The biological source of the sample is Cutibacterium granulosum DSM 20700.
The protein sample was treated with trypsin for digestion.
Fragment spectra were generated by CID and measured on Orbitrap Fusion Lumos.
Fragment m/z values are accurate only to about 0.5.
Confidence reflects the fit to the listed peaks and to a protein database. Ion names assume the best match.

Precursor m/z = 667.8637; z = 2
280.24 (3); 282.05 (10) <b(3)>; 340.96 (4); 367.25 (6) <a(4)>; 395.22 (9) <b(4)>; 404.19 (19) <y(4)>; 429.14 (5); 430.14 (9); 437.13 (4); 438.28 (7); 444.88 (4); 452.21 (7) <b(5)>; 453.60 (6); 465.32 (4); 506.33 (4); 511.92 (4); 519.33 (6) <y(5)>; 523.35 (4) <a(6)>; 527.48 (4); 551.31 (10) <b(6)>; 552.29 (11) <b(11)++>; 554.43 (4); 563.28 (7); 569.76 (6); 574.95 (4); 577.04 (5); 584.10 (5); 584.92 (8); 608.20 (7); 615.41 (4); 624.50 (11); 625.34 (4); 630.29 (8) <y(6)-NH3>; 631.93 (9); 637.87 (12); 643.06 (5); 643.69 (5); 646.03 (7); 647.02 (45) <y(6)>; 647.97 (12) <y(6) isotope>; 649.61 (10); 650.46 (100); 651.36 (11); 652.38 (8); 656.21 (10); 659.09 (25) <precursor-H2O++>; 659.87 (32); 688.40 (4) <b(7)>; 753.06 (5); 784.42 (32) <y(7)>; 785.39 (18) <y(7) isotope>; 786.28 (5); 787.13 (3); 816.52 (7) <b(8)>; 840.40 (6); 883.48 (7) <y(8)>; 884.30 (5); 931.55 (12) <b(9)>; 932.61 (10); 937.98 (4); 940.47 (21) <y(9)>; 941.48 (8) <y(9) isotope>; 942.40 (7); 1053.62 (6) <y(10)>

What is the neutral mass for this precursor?
The m/z less the proton mass (1.00728), all multiplied by 2, is 1333.713 Da.

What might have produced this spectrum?
PALLGVHQDATGR
Posterior probability: 99%

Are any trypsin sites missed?
None present.

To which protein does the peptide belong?
Ketol-acid reductoisomerase (H641_02448, U1F1E1), residues 147 to 159.